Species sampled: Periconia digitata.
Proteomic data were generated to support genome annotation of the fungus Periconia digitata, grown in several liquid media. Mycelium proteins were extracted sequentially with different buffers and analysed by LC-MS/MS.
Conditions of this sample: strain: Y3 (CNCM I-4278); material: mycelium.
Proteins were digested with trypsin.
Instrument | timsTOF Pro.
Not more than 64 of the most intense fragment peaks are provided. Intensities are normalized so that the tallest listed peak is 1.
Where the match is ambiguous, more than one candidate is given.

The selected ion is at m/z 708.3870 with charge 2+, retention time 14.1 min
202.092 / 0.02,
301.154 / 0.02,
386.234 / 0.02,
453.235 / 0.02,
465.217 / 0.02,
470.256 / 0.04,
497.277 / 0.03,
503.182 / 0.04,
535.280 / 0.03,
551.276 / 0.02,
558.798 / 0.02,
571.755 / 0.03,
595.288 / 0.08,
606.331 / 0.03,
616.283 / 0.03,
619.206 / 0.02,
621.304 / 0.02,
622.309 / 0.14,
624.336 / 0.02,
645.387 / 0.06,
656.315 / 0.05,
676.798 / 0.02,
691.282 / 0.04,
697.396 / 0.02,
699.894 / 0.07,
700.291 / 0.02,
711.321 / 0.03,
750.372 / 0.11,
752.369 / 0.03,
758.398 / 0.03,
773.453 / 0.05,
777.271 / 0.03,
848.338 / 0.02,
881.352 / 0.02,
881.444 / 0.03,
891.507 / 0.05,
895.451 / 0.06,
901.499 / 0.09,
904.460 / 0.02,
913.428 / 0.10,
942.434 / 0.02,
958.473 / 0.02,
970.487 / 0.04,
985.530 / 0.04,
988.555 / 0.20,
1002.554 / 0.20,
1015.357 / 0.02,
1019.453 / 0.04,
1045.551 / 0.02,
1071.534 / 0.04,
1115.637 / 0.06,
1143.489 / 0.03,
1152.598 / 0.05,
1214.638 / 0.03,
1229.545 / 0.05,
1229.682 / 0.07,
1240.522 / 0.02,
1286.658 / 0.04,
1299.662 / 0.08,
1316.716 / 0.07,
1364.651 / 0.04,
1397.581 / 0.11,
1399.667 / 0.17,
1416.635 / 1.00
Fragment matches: 645.387 is y6 | 773.453 is y7 | 901.499 is y8 | 1002.554 is y9 | 1115.637 is y10 | 1229.682 is y11 | 1316.716 is y12 | 301.154 is b3 | 970.487 is b9 | 1071.534 is b10 | 985.530 is y9-NH3 | 606.331 is y11-H2O++ | 497.277 is b5-H2O | 881.444 is b8-H2O | 1152.598 is b11-H2O | 699.894 is prec-NH3++
Likeliest peptide: VSNLTQQQATVVK
Probability: 99%
Modifications: none; Molecular formula: C60H106N18O21; Theoretical neutral mass: 1414.7780 Da; Explained intensity: 24%; Bonds covered: 9 of 12; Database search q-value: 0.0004; Observed mass: 1414.759 Da; Peptide ends: one end was not made by the enzyme; Order taken from the database: Q8-A9, V11-K13